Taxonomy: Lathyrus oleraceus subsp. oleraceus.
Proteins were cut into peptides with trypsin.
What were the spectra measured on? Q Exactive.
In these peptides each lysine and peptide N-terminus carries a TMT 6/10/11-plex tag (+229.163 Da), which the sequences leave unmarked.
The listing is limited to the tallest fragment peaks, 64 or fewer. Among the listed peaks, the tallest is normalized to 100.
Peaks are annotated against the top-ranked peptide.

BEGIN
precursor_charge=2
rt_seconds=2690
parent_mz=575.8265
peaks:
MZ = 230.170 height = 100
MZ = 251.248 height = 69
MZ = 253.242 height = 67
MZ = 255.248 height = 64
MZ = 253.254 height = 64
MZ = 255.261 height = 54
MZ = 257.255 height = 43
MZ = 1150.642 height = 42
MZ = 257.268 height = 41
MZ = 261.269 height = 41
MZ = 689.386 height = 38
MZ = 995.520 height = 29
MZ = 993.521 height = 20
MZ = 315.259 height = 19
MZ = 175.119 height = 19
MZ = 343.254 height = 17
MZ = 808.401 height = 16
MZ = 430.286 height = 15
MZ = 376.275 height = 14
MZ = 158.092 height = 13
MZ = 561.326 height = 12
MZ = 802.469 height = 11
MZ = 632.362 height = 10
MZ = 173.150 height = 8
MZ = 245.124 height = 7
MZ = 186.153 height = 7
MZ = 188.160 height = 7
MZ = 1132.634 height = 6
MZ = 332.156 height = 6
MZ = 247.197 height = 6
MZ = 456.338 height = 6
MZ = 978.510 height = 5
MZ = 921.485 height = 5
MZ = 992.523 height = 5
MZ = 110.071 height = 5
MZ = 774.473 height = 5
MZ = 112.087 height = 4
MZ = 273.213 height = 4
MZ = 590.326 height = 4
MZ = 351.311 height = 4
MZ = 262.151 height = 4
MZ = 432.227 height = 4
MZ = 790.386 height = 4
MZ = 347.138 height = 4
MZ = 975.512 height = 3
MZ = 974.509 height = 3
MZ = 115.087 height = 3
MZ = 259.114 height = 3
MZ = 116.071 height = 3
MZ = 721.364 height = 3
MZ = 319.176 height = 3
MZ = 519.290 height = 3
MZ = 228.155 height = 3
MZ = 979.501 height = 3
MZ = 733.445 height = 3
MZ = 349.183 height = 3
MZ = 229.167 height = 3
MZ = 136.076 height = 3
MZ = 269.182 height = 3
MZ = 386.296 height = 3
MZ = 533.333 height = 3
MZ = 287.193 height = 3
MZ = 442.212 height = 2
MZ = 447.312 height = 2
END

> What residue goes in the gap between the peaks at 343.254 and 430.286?
Taking the difference yields 87.032, in agreement with serine (S), residue mass 87.032.

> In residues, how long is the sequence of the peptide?
Residue count: 9.

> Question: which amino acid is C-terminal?
R, arginine.

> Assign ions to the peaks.
175.119: y1
262.151: y2
349.183: y3
519.290: y5
590.326: y6
721.364: y7
808.401: y8
343.254: b1
430.286: b2
561.326: b3
632.362: b4
689.386: b5
802.469: b6
158.092: y1-NH3
245.124: y2-NH3
332.156: y3-NH3
790.386: y8-H2O
315.259: a1
533.333: a3
774.473: a6
1150.642: p
347.138: internal SMAG
112.087: R-NH3 immonium
230.170: whole tag

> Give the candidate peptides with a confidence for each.
ISMAGLSSR
Match probability: 99%

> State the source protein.
Aspartate aminotransferase (KIW84_050769, A0A9D5ACJ8, Pisum sativum), residues 431 to 439.

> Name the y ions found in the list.
y1, y2, y3, y5, y6, y7 and y8.

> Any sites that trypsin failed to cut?
Count: 0.